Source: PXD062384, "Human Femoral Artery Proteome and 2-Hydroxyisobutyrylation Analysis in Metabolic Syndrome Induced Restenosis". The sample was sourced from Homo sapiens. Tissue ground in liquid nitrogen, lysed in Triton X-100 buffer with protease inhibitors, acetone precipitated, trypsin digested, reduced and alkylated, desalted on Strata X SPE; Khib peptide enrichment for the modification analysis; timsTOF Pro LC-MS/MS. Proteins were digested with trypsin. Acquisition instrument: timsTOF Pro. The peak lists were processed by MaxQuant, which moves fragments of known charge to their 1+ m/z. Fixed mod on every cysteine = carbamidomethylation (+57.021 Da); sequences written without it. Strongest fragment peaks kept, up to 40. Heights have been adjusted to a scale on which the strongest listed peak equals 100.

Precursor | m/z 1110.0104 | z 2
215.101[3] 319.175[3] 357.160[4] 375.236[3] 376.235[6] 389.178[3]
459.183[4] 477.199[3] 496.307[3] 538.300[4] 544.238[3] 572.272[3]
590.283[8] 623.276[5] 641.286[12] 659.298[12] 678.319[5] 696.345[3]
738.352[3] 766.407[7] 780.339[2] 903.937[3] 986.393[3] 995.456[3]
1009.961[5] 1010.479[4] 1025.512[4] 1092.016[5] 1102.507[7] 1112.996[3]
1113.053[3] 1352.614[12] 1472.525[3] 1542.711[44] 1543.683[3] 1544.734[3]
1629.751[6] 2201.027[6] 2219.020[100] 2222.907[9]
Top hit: SIGSSGTSPPYCCVDLYSLR [90%]
PTMs: only the fixed ones | Formula: C94H147N25O33S2 | Precursor mass error: +1.3 ppm | Bond coverage: 7 of 19 | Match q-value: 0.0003 | Protein match: BCAS3 microtubule associated cell migration factor (BCAS3, Q9H6U6) | Position in protein: 154-173 | Neutral mass: 2218.006 Da | Residues the ladder does not order: S1-I2, G3-T7, P9-C12, C13-V14, D15-L16, S18-R20
Matched peaks:
- 375.24: y3
- 538.30: y4
- 572.27: b7-H2O
- 590.28: b7
- 659.30: b8-H2O
- 766.41: y6
- 1009.96: y18^2
- 1025.51: y8
- 1542.71: y12
- 1629.75: y13
- 2219.02: precursor